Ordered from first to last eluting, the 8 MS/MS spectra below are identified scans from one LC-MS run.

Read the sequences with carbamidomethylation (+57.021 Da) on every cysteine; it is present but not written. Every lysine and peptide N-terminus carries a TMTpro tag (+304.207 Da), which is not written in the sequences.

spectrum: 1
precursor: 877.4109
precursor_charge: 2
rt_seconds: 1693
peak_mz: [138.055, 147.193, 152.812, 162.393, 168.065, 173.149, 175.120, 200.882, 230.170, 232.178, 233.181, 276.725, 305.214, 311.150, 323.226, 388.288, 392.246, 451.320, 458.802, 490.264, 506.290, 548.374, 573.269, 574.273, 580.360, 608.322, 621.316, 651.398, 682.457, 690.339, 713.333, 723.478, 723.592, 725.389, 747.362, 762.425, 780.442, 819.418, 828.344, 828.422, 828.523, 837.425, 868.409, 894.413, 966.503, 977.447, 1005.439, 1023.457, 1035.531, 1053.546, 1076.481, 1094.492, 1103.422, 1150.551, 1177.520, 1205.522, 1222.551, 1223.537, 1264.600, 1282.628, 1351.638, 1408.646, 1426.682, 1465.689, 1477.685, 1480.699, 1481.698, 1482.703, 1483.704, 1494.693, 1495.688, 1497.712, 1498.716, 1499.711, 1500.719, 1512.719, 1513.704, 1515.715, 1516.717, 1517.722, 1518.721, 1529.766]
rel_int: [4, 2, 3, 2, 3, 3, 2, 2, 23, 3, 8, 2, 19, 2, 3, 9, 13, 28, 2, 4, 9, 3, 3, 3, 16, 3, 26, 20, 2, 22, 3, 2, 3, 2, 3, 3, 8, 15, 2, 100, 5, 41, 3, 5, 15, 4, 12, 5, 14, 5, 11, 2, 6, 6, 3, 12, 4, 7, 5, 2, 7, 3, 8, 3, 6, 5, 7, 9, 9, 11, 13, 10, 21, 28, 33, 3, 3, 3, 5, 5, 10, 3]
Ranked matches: {"SNDS[+79.9663]GEEAEK": "almost certain, 99%"}
Mass error: +0.5 ppm
Precursor neutral mass: 1752.807 Da
Fragment assignments: precursor-H3PO4++ (828.422), y(1)+ (451.320), b(3)+ (621.316), b(4)-H3PO4+ (690.339), y(3)+ (651.398), intact tag (305.214), y(2)+ (580.360), y(6)+ (966.503), y(7)-H3PO4+ (1035.531), b(1)+ (392.246), b(7)-H3PO4+ (1005.439), b(9)-H3PO4+ (1205.522), b(8)-H3PO4+ (1076.481), b(2)+ (506.290), y(4)+ (780.442), y(8)-H3PO4+ (1150.551), b(7)+ (1103.422), y(9)-H3PO4+ (1264.600), y(4)-H2O+ (762.425), precursor-H2O++ (868.409), b(5)-H3PO4+ (747.362)

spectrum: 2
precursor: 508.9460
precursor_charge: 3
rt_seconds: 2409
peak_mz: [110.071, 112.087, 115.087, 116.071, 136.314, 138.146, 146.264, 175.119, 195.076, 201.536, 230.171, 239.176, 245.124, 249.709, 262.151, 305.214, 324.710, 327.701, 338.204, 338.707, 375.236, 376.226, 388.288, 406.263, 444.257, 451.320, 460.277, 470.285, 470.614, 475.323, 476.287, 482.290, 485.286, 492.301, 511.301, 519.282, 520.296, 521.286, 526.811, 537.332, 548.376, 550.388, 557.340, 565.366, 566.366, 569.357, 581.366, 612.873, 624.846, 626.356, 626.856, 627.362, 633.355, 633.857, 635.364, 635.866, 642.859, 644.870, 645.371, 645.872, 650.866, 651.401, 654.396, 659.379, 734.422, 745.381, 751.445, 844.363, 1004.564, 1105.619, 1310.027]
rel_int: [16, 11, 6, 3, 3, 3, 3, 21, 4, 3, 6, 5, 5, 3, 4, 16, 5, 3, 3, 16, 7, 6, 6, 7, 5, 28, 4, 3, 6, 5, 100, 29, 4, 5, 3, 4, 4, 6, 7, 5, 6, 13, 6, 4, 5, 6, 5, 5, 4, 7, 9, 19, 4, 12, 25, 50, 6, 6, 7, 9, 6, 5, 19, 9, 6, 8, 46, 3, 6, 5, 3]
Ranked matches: {"TNRPPLS[+79.9663]LSR": "almost certain, 99%"}
Mass error: +1.0 ppm
Precursor neutral mass: 1523.816 Da
Fragment assignments: precursor-H3PO4+++ (476.287), y(7)-H3PO4+ (751.445), y(1)+ (175.119), y(6)-H3PO4+ (654.396), intact tag (305.214), b(3)++ (338.707), imm R-NH3 (112.087), b(3)-NH3+ (659.379), b(1)+ (406.263), y(3)+ (375.236), b(7)-H3PO4++ (526.811), y(5)-H3PO4+ (557.340), y(7)-H3PO4++ (376.226), y(2)-NH3+ (245.124), y(4)-H3PO4+ (444.257), b(6)++ (492.301), y(2)+ (262.151), y(6)-H3PO4++ (327.701), y(9)-H3PO4++ (511.301)

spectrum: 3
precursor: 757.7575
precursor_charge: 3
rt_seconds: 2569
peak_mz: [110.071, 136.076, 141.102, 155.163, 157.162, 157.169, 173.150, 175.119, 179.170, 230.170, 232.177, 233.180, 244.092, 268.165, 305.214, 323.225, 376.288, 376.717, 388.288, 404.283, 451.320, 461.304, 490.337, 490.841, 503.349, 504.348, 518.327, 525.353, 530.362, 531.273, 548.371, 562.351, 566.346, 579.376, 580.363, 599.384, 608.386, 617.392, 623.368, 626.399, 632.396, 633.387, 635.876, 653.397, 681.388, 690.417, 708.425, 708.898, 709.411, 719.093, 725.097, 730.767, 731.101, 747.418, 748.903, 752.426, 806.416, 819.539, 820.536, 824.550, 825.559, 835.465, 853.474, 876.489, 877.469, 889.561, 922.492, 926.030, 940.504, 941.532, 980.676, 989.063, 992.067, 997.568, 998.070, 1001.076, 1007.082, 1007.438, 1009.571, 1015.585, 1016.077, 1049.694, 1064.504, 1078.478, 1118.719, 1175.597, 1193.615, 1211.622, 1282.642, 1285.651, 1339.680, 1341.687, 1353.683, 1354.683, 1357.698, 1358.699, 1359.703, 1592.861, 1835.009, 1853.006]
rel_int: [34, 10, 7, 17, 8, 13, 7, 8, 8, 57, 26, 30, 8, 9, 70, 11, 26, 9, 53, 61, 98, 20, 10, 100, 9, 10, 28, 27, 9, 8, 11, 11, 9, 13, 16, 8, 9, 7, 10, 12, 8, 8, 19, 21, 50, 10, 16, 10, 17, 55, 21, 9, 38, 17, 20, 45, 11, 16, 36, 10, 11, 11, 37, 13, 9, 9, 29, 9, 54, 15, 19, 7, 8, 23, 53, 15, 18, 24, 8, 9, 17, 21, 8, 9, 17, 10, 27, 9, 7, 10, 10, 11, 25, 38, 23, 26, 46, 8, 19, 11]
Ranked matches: {"VGGYATSPSS[+79.9663]PKK": "almost certain, 98%"}
Mass error: +0.6 ppm
Precursor neutral mass: 2270.251 Da
Fragment assignments: y(3)++ (490.841), y(1)+ (451.320), intact tag (305.214), b(1)+ (404.283), b(7)+ (940.504), b(4)+ (681.388), b(5)+ (752.426), b(6)+ (853.474), b(7)-H2O+ (922.492), b(3)+ (518.327), b(10)-H3PO4+ (1193.615), y(4)-H3PO4++ (525.353), a(1)+ (376.288), y(4)-H3PO4+ (1049.694), a(4)+ (653.397), precursor-H3PO4+++ (725.097), b(2)+ (461.304), y(3)+ (980.676), b(6)-H2O+ (835.465), imm Y (136.076), y(10)++ (877.469), y(6)-H3PO4++ (617.392)

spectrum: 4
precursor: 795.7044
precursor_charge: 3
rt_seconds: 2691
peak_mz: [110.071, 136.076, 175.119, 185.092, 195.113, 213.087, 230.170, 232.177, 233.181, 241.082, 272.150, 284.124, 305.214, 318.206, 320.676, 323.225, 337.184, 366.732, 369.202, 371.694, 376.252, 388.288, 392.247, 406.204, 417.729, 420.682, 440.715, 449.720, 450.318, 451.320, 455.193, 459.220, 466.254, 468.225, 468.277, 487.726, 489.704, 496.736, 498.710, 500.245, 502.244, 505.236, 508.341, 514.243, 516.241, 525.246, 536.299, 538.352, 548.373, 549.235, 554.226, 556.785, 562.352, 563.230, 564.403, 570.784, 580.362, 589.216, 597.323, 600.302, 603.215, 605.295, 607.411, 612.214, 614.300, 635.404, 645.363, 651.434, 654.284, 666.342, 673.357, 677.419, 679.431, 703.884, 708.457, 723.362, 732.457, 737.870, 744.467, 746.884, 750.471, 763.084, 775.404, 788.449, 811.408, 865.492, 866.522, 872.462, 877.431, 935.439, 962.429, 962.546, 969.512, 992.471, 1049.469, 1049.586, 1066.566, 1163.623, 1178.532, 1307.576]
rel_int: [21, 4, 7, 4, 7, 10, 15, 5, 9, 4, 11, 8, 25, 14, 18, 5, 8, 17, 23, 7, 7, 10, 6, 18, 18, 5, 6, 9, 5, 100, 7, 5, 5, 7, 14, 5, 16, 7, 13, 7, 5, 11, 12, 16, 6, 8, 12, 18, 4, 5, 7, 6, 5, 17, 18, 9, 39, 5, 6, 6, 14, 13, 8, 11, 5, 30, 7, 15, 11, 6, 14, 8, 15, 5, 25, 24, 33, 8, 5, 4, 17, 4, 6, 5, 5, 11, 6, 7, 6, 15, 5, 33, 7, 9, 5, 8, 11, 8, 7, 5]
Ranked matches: {"SSGHS[+79.9663]S[+79.9663]SELSPDAVEK": "highly likely, 85%", "SSGHS[+79.9663]SS[+79.9663]ELSPDAVEK": "less likely, 15%"}
Mass error: +5.0 ppm
Precursor neutral mass: 2384.091 Da
Fragment assignments, taking the likeliest candidate: y(1)+ (451.320), y(2)+ (580.362), y(4)-H2O+ (732.457), y(6)+ (962.546), intact tag (305.214), imm H (110.071), y(4)+ (750.471), y(4)-H2O++ (366.732), b(8)-H3PO4++ (563.230), y(3)+ (679.431), b(8)-H2O++ (603.215), b(4)+ (673.357), b(7)-H3PO4++ (498.710), b(3)+ (536.299), b(8)++ (612.214), y(5)+ (865.492), b(4)++ (337.184), internal PDA (284.124), y(7)+ (1049.586), b(6)-H3PO4++ (455.193), b(5)-H3PO4++ (371.694), a(4)+ (645.363), b(1)+ (392.247), b(5)++ (420.682), y(2)-H2O+ (562.352)

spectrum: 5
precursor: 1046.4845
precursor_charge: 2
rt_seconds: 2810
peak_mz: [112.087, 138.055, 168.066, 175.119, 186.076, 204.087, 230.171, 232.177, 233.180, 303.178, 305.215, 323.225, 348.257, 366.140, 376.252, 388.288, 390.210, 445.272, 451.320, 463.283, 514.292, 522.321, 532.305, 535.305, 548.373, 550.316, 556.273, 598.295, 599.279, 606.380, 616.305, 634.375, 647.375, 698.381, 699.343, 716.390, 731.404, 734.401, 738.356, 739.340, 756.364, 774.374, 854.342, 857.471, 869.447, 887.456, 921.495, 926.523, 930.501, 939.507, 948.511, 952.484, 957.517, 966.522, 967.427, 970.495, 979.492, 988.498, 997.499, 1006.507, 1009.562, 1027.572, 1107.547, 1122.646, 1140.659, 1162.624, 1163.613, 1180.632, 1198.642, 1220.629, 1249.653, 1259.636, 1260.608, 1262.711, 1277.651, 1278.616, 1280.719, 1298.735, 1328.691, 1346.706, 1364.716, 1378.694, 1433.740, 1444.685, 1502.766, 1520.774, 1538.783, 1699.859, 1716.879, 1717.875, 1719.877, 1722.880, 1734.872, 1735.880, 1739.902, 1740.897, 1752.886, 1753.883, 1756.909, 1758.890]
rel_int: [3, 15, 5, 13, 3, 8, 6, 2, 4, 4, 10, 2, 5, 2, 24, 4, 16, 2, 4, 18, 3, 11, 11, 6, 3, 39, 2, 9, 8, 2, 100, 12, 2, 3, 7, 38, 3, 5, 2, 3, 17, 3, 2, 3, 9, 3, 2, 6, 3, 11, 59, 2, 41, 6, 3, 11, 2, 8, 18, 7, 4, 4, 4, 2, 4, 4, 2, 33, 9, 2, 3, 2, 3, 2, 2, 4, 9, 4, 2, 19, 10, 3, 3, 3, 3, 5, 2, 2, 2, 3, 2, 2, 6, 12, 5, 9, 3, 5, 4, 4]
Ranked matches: {"ASSPS[+79.9663]PLTIGT[+79.9663]PESQR": "almost certain, 98%"}
Mass error: -3.2 ppm
Precursor neutral mass: 2090.954 Da
Fragment assignments: y(5)+ (616.305), b(3)+ (550.316), b(5)-H3PO4+ (716.390), y(11)-H3PO4+ (1180.632), b(1)+ (376.252), precursor-H3PO4++ (997.499), b(2)+ (463.283), y(7)-H3PO4+ (756.364), y(3)+ (390.210), y(1)+ (175.119), y(9)-H3PO4+ (970.495), b(3)-H2O+ (532.305), a(3)+ (522.321), intact tag (305.215), y(8)-H3PO4+ (869.447), y(5)-H2O+ (598.295), y(5)-NH3+ (599.279), y(6)-H3PO4+ (699.343), b(7)-H3PO4+ (926.523), a(1)+ (348.257), b(8)-H3PO4+ (1027.572), b(9)-H3PO4+ (1140.659), y(2)+ (303.178), b(8)-H2O+ (1107.547), y(11)+ (1278.616), y(13)-H3PO4+ (1444.685), b(11)-H3PO4+ (1378.694), y(8)+ (967.427), y(11)-H2O+ (1260.608), imm R-NH3 (112.087), y(7)+ (854.342), b(9)-H2O+ (1220.629), b(10)-H2O+ (1277.651), b(2)-H2O+ (445.272), b(4)+ (647.375)

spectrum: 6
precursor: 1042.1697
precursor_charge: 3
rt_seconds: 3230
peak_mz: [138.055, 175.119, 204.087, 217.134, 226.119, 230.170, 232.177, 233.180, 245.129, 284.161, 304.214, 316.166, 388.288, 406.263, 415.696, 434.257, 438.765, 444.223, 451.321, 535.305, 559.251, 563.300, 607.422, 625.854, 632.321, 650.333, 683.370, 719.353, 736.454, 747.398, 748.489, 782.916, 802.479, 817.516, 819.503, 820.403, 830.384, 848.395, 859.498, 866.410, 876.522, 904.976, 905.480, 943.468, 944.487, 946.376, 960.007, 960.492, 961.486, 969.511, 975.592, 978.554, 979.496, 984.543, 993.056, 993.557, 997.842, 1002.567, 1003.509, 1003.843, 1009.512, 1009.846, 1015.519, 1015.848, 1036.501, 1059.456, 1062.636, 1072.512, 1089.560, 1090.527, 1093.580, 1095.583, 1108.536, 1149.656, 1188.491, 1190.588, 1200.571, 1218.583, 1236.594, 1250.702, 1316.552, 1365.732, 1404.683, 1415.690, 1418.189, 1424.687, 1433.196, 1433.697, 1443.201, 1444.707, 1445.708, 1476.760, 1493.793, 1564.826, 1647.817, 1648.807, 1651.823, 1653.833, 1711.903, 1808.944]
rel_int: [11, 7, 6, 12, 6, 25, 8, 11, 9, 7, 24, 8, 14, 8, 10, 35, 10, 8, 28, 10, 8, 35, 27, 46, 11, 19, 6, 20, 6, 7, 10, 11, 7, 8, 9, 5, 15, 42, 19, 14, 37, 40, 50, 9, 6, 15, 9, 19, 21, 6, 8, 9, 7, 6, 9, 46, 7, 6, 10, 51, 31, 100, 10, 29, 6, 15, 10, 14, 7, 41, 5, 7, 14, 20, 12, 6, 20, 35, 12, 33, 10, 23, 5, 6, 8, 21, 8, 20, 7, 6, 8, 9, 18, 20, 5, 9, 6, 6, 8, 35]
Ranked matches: {"EESS[+79.9663]ELEQPFAQDTSSVGPDRK": "almost certain, 98%"}
Mass error: -0.7 ppm
Precursor neutral mass: 3123.487 Da
Fragment assignments: precursor-H3PO4+++ iso1 (1009.846), y(14)++ iso1 (905.480), y(9)++ (625.854), b(5)-H3PO4+ (848.395), b(7)-H3PO4+ (1090.527), y(14)++ (904.976), y(5)+ (876.522), y(14)+ (1808.944), b(2)+ (563.300), b(8)-H3PO4+ (1218.583), b(1)+ (434.257), y(9)+ (1250.702), precursor-H3PO4+++ (1009.512), y(1)+ (451.321), y(2)+ (607.422), y(2)++ (304.214), y(10)+ (1365.732), b(6)-H3PO4+ (961.486), y(8)+ (1149.656), b(4)-H3PO4+ (719.353), y(12)+ (1564.826), y(15)-NH3++ (960.492), b(3)+ (650.333), y(5)-NH3+ (859.498), y(11)+ (1493.793), b(5)+ (946.376), b(6)+ (1059.456), b(7)+ (1188.491), internal PF-CO (217.134), b(3)-H2O+ (632.321), y(12)++ (782.916), b(8)+ (1316.552), y(5)++ (438.765), a(2)+ (535.305), y(4)+ (819.503), y(11)-NH3+ (1476.760), internal PF (245.129), y(15)-H2O++ (960.007), internal PFA (316.166), internal PFAQD (559.251), y(6)+ (975.592), a(1)+ (406.263), y(13)+ (1711.903), internal QPFA (444.223), y(11)++ (747.398), y(4)-NH3+ (802.479), y(10)++ (683.370), precursor-NH3+++ (1036.501), internal QP (226.119)

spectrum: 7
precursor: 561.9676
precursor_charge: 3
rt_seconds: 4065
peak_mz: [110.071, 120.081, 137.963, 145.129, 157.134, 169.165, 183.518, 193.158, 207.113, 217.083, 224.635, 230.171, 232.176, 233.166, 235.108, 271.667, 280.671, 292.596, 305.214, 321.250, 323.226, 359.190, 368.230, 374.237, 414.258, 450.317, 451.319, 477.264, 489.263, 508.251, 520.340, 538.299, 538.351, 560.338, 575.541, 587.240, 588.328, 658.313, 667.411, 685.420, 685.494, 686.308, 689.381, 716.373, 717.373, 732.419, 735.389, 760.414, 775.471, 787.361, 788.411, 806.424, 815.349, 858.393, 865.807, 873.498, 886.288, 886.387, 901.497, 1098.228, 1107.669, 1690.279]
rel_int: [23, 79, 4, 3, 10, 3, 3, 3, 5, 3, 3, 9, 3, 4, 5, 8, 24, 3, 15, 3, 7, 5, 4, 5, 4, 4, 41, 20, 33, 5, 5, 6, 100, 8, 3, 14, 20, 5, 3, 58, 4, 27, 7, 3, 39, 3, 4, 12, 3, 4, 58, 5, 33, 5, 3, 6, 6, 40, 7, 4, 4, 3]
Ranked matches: {"S[+79.9663]DVEAIFSK": "almost certain, 98%"}
Mass error: +1.9 ppm
Precursor neutral mass: 1682.881 Da
Fragment assignments: y(2)+ (538.351), imm F (120.081), y(3)+ (685.420), b(5)-H3PO4+ (788.411), y(1)+ (451.319), b(5)+ (886.387), b(4)-H3PO4+ (717.373), b(2)-H3PO4+ (489.263), b(4)+ (815.349), b(3)+ (686.308), b(3)-H3PO4+ (588.328), intact tag (305.214), b(2)+ (587.240), b(6)-H3PO4+ (901.497), a(3)+ (658.313), y(2)-H2O+ (520.340), a(5)+ (858.393), internal FS-CO (207.113), internal FS (235.108), y(3)-H2O+ (667.411)

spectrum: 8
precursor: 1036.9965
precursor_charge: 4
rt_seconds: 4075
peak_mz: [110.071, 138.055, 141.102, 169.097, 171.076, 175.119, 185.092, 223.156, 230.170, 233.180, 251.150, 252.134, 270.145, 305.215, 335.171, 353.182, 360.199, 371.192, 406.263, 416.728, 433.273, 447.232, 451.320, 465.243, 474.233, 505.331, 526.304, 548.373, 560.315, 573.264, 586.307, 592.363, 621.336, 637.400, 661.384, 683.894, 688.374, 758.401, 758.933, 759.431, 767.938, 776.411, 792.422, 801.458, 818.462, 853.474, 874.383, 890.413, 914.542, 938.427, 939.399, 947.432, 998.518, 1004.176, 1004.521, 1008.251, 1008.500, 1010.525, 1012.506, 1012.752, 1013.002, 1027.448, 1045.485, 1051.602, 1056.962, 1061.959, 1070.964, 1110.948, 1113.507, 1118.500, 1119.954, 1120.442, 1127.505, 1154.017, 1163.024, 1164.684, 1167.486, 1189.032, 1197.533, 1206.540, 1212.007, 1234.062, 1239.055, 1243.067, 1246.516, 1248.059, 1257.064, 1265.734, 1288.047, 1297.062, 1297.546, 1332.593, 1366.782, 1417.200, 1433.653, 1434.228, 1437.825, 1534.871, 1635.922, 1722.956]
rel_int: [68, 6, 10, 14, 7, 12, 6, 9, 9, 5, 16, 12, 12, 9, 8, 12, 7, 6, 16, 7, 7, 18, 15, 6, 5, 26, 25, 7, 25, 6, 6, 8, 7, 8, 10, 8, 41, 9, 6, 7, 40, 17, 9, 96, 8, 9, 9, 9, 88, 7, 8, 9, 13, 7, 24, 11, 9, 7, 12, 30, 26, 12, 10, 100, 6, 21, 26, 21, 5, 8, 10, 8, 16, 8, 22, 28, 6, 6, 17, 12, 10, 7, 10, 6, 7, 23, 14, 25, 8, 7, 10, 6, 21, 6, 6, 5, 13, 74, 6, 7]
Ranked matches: {"TVSS[+79.9663]DGCSTPSREEGGCSLASTPATTLHLLQLSGQR": "highly likely, 85%", "TVSSDGCST[+79.9663]PSREEGGCSLASTPATTLHLLQLSGQR": "less likely, 5%"}
Mass error: +1.0 ppm
Precursor neutral mass: 4143.957 Da
Fragment assignments, taking the likeliest candidate: y(9)+ (1051.602), y(7)+ (801.458), y(8)+ (914.542), y(14)+ (1534.871), imm H (110.071), y(6)+ (688.374), y(14)++ (767.938), precursor-H3PO4++++ iso1 (1012.752), y(10)+ (1164.684), b(2)+ (505.331), b(18)-H3PO4++ (1070.964), precursor-H3PO4++++ iso2 (1013.002), y(9)++ (526.304), y(5)+ (560.315), y(11)+ (1265.734), b(20)-H3PO4++ (1163.024), y(12)+ (1366.782), b(18)-H2O++ (1110.948), y(4)+ (447.232), b(5)-H3PO4+ (776.411), b(19)-H3PO4++ (1127.505), b(1)+ (406.263), internal LH (251.150), internal PA (169.097), b(22)-H3PO4++ (1257.064), y(13)+ (1437.825), b(21)-H3PO4++ (1206.540), y(1)+ (175.119), precursor-H3PO4++++ (1012.506), internal TPA (270.145), internal TPA-H2O (252.134), b(17)-H3PO4++ (1027.448), b(20)++ (1212.007), b(22)-NH3++ (1297.546), b(18)++ (1119.954), internal PA-CO (141.102), b(4)-H3PO4+ (661.384), b(5)+ (874.383), b(16)-H3PO4++ (947.432), intact tag (305.215), internal LH-CO (223.156), b(14)-H3PO4++ (890.413), b(3)+ (592.363), y(12)++ (683.894), b(14)++ (939.399), y(15)++ (818.462), y(3)+ (360.199), b(21)-H2O++ (1246.516), internal PATTLH (621.336), y(16)+ (1722.956), y(14)-NH3++ (759.431), internal PS (185.092), y(14)-H2O++ (758.933), y(15)+ (1635.922), internal TPAT (371.192), b(19)-H2O++ (1167.486)

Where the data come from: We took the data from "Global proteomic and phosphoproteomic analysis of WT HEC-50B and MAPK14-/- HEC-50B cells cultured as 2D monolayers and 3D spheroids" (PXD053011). This sample is of Homo sapiens origin. Sample details: strain: HEC-50B; material: cells; time: 12 days culture; extract: phosphopeptides (Fe-NTA enrichment); mixed conditions: wild type and MAPK14 knockout, 2D monolayer and 3D spheroid; fraction: 4. The protease here was trypsin. Instrument: Orbitrap Exploris 480; fragmentation: HCD.